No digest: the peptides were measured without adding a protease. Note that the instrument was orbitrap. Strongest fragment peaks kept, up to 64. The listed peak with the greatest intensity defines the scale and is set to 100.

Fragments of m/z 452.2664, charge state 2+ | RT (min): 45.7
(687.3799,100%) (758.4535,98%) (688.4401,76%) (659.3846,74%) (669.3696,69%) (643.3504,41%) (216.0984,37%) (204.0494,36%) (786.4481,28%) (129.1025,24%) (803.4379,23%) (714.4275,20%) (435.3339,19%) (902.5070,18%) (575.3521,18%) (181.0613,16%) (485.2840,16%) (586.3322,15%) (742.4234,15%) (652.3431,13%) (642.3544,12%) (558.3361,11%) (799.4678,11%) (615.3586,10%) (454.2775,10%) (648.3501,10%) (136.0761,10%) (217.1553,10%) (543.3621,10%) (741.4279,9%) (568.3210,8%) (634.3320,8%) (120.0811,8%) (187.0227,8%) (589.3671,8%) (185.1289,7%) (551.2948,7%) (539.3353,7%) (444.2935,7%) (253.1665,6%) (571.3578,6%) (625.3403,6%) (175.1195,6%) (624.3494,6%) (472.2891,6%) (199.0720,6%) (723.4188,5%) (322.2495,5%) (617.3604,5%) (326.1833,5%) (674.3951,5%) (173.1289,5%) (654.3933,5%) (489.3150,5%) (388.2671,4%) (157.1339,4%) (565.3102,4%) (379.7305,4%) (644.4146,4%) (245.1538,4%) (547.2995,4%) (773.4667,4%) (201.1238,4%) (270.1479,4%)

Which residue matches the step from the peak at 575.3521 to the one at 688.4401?
A gap of 113.0880 fits leucine or isoleucine (L/I), residue mass 113.0841.

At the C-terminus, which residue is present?
Valine (V).

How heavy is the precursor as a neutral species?
That works out to 902.518 Da: (m/z − 1.00728) × 2.

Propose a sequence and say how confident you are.
SQLRTTVV
Probability correct: 99%

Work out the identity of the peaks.
687.3799 b6; 758.4535 a7; 688.4401 y6; 659.3846 a6; 669.3696 b6-H2O; 216.0984 b2; 786.4481 b7; 575.3521 y5; 485.2840 b4; 586.3322 b5; 558.3361 a5; 799.4678 y7-NH3; 217.1553 y2; 568.3210 b5-H2O; 472.2891 internal LRTT; 199.0720 b2-NH3

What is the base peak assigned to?
The peak at m/z 687.3799 comes from b6, that is, the first 6 residues (SQLRTT), charge 1+.

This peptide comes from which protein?
Protein MTSS 1 (MTSS1, O43312), residues 42 to 49.

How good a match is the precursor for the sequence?
The expected m/z is 452.2665, making the error -0.3 ppm.